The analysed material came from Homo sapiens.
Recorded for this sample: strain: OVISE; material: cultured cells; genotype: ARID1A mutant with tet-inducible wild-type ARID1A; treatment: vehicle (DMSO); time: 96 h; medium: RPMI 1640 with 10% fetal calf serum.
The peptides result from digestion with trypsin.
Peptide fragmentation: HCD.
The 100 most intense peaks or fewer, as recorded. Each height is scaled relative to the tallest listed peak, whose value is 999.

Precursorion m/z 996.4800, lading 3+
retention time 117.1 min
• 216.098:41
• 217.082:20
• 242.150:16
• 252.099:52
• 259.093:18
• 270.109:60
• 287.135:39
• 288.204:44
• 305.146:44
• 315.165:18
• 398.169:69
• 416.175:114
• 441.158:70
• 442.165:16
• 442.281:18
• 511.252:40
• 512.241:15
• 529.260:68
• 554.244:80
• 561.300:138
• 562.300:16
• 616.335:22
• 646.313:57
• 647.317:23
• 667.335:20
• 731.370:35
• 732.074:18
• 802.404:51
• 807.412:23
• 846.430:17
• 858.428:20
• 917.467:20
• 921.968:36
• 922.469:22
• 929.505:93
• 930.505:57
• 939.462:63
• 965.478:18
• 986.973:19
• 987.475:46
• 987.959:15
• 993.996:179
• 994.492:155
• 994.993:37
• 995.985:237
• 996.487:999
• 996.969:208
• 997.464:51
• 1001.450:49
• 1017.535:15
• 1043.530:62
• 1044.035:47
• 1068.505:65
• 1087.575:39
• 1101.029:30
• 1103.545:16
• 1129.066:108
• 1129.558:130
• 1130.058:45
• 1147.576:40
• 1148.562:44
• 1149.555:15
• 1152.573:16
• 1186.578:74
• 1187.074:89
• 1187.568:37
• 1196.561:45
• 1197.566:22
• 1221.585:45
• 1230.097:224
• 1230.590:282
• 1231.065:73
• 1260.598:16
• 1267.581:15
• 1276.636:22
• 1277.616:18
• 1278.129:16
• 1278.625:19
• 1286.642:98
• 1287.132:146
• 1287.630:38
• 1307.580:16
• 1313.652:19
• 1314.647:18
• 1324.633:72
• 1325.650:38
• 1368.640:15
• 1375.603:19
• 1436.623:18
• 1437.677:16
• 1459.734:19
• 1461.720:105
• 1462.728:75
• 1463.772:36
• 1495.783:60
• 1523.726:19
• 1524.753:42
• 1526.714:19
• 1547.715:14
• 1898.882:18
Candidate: (ac)-SSAQLSDGNVGSGATGSRPEGLAAVDIGSER - secure, 99%
Formula: C120H199N39O50; Mass error: -1.5 ppm; Explained intensity: 57%; Cleavages seen: 15 of 30; Source protein: Zinc finger protein 185 (ZNF185, O15231); Species: Homo sapiens; Neutral mass: 2986.418 Da; Order not fixed by the main ion series: S1-S2, A3-Q4, G8-N9, G13-T15, G16-R18, P19-E20, G21-L22, A24-D26, I27-R31
Fragment annotation: [(216.098, "y4-NH3²⁺"), (217.082, "b2"), (242.150, "int QL"), (270.109, "b3-H2O"), (287.135, "y2-NH3"), (398.169, "b4-H2O"), (416.175, "b4"), (511.252, "b5-H2O"), (512.241, "b5-NH3"), (529.260, "b5"), (561.300, "y5"), (562.300, "y5 iso1"), (807.412, "y16²⁺"), (846.430, "y8"), (917.467, "y9"), (921.968, "y19²⁺"), (922.469, "y19²⁺ iso1"), (965.478, "y20²⁺"), (993.996, "y21²⁺"), (994.492, "y21²⁺ iso1"), (994.993, "y21²⁺ iso2"), (996.487, "p³⁺"), (1001.450, "b10"), (1043.530, "y22²⁺"), (1044.035, "y22²⁺ iso1"), (1087.575, "y11"), (1129.066, "y24²⁺"), (1129.558, "y24²⁺ iso1"), (1130.058, "y24²⁺ iso2"), (1186.578, "y25²⁺"), (1187.074, "y25²⁺ iso1"), (1187.568, "y25²⁺ iso2"), (1221.585, "y26-NH3²⁺"), (1230.097, "y26²⁺"), (1230.590, "y26²⁺ iso1"), (1277.616, "y27-H2O²⁺"), (1286.642, "y27²⁺"), (1313.652, "y13"), (1314.647, "y13 iso1")]